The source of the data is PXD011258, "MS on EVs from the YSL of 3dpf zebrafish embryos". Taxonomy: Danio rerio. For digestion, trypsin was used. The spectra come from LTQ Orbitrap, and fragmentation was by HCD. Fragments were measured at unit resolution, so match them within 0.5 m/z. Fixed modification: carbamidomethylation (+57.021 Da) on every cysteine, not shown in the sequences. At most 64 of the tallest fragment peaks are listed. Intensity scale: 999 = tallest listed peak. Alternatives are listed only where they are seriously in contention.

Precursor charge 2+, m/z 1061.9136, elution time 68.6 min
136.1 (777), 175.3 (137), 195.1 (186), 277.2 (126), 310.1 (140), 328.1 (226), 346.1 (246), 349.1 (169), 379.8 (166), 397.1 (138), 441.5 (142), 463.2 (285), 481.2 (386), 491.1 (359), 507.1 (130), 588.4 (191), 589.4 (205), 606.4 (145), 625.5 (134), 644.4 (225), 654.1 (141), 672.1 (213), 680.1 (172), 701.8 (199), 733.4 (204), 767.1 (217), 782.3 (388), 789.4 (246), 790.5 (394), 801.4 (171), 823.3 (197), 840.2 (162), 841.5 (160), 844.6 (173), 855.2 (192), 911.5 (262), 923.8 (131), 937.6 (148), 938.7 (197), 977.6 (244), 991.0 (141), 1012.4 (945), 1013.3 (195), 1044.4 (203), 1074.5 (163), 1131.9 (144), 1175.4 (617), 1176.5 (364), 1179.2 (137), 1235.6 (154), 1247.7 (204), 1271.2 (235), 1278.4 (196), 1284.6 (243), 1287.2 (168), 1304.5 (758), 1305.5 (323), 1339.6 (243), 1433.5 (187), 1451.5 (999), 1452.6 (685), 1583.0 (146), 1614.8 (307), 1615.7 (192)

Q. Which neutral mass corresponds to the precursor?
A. 2121.813 Da, which is the difference m/z − 1.00728 multiplied by 2.

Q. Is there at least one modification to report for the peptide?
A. None to report.

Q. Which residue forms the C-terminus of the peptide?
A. Arginine, i.e. R.

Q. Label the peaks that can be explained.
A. 175.3 = y(1)+ +R, 507.1 = y(5)+, 782.3 = y(7)+ +CD, 911.5 = y(8)+ +E, 1012.4 = y(9)+ +T, 1175.4 = y(10)+ +Y, 588.4 = y(10)++, 1304.5 = y(11)+ +E, 1451.5 = y(12)+ +F, 1614.8 = y(13)+ +Y, 346.1 = b(3)+ +ETD, 672.1 = b(5)+ +YY, 1433.5 = y(12)-H2O+, 328.1 = b(3)-H2O+, 491.1 = b(4)-H2O+, 654.1 = b(5)-H2O+, 801.4 = b(6)-H2O+, 481.2 = a(4)+, 136.1 = immonium Y, 1013.3 = y(9)+ 13C, 1176.5 = y(10)+ 13C, 1305.5 = y(11)+ 13C, 1452.6 = y(12)+ 13C, 1615.7 = y(13)+ 13C

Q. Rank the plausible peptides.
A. ETDYYFEYTECDSTGSR
Assignment confidence: 0.99

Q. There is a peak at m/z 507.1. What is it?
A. m/z 507.1: y(5)+, the last 5 residues (STGSR), charge 1+.

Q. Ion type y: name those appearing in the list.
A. y1, y5, y7, y8, y9, y10, y11, y12 and y13.

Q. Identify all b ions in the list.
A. b3 and b5.

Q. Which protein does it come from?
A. Endosome/lysosome-associated apoptosis and autophagy regulator family member 2 isoform X1 (elapor2b, A0A8M2BBU3), residues 33 to 49.